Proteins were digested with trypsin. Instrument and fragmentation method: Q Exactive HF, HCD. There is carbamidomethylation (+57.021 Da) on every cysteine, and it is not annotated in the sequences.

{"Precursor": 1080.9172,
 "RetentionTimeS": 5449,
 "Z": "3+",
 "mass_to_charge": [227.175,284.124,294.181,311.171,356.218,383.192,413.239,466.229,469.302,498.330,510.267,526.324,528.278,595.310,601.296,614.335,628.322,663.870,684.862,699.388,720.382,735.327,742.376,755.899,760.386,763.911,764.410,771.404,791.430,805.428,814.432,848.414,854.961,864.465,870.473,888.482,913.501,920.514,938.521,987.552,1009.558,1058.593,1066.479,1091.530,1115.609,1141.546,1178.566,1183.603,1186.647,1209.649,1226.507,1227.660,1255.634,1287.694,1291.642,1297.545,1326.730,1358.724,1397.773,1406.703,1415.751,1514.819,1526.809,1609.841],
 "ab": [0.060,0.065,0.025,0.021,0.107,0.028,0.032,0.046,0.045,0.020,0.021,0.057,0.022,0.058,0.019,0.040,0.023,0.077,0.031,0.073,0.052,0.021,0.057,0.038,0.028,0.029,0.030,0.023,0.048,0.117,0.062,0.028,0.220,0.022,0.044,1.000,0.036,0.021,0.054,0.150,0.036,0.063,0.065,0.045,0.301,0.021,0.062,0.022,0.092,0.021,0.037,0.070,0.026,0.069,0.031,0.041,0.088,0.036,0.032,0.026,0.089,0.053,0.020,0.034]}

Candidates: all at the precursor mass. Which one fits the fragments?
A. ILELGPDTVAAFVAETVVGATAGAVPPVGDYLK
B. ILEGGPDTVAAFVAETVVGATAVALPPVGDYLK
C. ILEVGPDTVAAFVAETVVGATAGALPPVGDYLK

Choice A, ILELGPDTVAAFVAETVVGATAGAVPPVGDYLK. Matched ions (b and y): 21 for A, 6 for B and 5 for C.

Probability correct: 99%
Peaks accounted for:
888.482 → y8
1115.609 → y11
987.552 → y9
356.218 → b3
1186.647 → y12
1415.751 → y15
1326.730 → b13
1227.660 → b12
1287.694 → y13
1058.593 → y10
227.175 → b2
595.310 → y5
526.324 → b5
938.521 → b9
1514.819 → y16
791.430 → y7
466.229 → PPVGD internal
469.302 → b4
870.473 → y8-H2O
1358.724 → y14
1009.558 → b10
1609.841 → b16-H2O
1397.773 → b14
413.239 → LELG internal
383.192 → LGPD internal
294.181 → VPP internal
920.514 → b9-H2O
1209.649 → b12-H2O
1526.809 → b15
498.330 → a5